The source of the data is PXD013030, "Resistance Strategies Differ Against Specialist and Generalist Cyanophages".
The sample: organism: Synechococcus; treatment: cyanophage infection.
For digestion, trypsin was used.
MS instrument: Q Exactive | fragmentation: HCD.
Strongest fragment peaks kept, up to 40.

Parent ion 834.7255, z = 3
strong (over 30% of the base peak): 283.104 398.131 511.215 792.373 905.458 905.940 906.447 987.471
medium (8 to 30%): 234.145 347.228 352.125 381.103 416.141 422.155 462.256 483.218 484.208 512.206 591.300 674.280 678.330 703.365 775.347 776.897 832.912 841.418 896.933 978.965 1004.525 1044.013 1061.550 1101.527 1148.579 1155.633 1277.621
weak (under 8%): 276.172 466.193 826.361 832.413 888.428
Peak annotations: nothing assigned
Leading candidate: unknown